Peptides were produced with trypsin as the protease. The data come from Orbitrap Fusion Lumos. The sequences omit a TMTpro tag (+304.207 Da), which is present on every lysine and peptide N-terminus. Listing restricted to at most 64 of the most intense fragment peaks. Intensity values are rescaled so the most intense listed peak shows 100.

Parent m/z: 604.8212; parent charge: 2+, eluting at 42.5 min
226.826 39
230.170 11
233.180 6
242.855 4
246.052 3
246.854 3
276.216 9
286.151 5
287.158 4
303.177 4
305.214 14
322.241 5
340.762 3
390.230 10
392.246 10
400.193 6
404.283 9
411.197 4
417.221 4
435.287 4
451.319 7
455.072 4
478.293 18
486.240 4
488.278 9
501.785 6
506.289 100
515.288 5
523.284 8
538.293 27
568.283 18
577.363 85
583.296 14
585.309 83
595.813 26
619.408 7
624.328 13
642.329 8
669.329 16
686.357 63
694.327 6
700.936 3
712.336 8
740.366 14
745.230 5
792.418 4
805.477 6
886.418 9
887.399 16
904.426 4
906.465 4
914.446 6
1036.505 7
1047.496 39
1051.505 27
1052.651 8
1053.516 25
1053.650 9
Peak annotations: 286.151 is y2-17, 303.177 is y2, 305.214 is whole tag, 400.193 is y3-17, 411.197 is internal-PANQ, 417.221 is y3, 523.284 is b1, 568.283 is y5-17, 585.309 is y5, 595.813 is precursor-18^2+, 624.328 is b2, 669.329 is y6-17, 686.357 is y6, 792.418 is b4, 906.465 is b5
Ranking:
#1 W[Dioxidation]TPANQR (90%)
Modified residues: dioxidation on W1
Chemical formula: C46[13C]7H82N14[15N]2O16
Precursor mass error: +0.7 ppm
Bond coverage: 4 of 6
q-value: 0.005
Neutral mass: 1207.628 Da
Order taken from the database: P3-A4, Q6-R7